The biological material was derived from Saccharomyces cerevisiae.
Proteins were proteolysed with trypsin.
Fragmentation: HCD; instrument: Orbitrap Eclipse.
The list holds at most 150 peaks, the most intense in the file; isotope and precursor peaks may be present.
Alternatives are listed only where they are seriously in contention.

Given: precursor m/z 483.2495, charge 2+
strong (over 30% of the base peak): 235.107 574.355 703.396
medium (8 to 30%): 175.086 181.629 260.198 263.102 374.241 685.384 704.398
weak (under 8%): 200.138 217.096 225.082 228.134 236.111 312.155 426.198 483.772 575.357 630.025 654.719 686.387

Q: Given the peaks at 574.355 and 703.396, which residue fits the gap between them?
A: Here the gap is 129.041, a match for glutamate (E) with its residue mass of 129.043.

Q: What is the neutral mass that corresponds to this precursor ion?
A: That works out to 964.484 Da: (m/z − 1.00728) × 2.

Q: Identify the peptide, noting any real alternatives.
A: DFESLNIK
Match probability: 0.99
Also possible: n/a

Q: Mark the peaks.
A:
260.198,y2
374.241,y3
574.355,y5
703.396,y6
263.102,b2
685.384,y6-H2O
235.107,a2
200.138,int(LN-CO)
228.134,int(LN)
236.111,a2+i
575.357,y5+i
686.387,y6-H2O+i
704.398,y6+i

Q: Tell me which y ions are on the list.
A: y2, y3, y5 and y6.

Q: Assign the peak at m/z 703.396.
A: What appears at m/z 703.396 is y6, namely the last 6 residues (ESLNIK), charge 1+.